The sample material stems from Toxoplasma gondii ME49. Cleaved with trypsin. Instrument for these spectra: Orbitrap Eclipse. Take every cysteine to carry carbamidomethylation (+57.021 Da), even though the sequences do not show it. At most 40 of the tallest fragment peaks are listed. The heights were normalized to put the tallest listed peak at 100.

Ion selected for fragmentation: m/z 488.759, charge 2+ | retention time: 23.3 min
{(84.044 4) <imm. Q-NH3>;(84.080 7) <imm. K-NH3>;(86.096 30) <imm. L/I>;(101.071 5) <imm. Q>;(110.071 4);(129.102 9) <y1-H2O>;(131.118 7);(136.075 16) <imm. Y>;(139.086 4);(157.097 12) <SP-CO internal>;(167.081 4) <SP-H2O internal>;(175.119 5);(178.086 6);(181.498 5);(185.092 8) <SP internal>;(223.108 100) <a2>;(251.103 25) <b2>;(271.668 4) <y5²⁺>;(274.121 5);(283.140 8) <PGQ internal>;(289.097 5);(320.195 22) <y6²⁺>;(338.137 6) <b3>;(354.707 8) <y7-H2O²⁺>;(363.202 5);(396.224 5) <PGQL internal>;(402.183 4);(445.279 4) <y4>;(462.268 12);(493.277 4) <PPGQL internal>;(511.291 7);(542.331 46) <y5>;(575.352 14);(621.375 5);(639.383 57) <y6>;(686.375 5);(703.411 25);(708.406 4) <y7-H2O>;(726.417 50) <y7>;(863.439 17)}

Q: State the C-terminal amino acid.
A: K, lysine.

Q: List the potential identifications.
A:
1) SYSPPGQLK	secure

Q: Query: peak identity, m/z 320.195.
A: m/z 320.195 = y6²⁺; the last 6 residues (PPGQLK), charge 2+.

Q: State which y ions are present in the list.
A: y4, y5, y6 and y7.

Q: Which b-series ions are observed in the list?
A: b2 and b3.

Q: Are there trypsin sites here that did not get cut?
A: No, none.